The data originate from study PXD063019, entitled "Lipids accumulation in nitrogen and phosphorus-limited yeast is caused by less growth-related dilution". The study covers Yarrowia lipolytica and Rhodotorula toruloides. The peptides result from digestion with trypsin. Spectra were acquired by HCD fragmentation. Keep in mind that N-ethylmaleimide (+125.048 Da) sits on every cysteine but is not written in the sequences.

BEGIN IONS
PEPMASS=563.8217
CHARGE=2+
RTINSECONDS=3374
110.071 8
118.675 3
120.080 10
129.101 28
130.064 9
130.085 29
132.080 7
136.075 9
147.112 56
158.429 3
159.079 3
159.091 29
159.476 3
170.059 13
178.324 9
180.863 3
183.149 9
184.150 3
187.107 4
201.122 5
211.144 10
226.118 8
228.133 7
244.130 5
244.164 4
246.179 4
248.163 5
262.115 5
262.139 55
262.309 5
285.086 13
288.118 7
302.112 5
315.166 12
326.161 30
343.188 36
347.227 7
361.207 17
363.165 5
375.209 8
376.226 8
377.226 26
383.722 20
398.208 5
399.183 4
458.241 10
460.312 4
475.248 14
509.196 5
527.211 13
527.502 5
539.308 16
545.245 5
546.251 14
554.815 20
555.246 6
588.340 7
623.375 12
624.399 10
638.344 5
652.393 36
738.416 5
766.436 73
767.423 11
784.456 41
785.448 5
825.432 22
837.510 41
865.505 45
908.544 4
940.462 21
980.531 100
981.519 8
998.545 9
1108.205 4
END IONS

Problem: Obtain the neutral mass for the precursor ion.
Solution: Taking the proton mass 1.00728 off the m/z and then multiplying by 2 gives 1125.629 Da.

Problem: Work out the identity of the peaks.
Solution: 147.112 is y1+ | 262.139 is y2+ | 361.207 is y3+ | 475.248 is y4+ | 588.340 is y5+ | 784.456 is y7+ | 343.188 is b2+ | 539.308 is b4+ | 652.393 is b5+ | 766.436 is b6+ | 383.722 is b6++ | 865.505 is b7+ | 980.531 is b8+ | 129.101 is y1-H2O+ | 130.085 is y1-NH3+ | 244.130 is y2-H2O+ | 767.423 is y7-NH3+ | 326.161 is b2-NH3+ | 375.209 is b6-NH3++ | 624.399 is a5+ | 837.510 is a7+ | 554.815 is precursor-H2O++ | 228.133 is int. IN | 159.091 is imm(W)

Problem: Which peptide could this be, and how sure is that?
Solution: WRPVINVDK (99%)

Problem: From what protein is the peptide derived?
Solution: Large subunit ribosomal protein L27Ae (Rt10032_c03g1240, A0A511KA12, Rhodotorula toruloides), residues 163 to 171 (other genes whose proteins hold it: 2).

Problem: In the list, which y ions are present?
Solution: y1, y2, y3, y4, y5 and y7.

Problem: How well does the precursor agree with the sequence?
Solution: That is an error of -0.6 ppm, since the calculated m/z is 563.8220.

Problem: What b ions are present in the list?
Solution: b2, b4, b5, b6, b7 and b8.